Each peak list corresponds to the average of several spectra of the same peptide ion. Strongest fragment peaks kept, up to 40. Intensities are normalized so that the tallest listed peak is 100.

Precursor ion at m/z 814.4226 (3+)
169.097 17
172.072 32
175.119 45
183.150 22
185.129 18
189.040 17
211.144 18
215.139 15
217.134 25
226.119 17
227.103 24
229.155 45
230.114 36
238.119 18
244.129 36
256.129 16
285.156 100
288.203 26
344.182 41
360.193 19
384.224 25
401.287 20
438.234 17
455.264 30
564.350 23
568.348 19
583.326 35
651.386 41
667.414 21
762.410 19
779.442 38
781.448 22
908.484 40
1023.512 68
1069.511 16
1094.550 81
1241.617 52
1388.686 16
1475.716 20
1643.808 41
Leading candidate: NGLVAIVMPASFFADEQSYILR, probability 99%
Mods: none | Molecular formula: C112H173N27O32S | Calculated monoisotopic mass: 2440.2461 Da | Bond coverage: 19 of 21
Peak labels: 175.12: y1 +R; 288.20: y2 +L; 401.29: y3 +I; 564.35: y4 +Y; 651.39: y5 +S; 779.44: y6 +Q; 908.48: y7 +E; 1023.51: y8 +D; 1094.55: y9 +A; 1241.62: y10 +F; 1388.69: y11 +F; 1475.72: y12 +S; 1643.81: y14 +PA; 172.07: b2 +NG; 285.16: b3 +L; 384.22: b4 +V; 455.26: b5 +A; 568.35: b6 +I; 667.41: b7 +V; 762.41: y6-17; 438.23: b5-17; 169.10: internal PA; 185.13: internal AI; 238.12: internal PAS-18; 256.13: internal PAS

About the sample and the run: The biological source of the sample is Escherichia coli. Spectra were acquired by HCD fragmentation.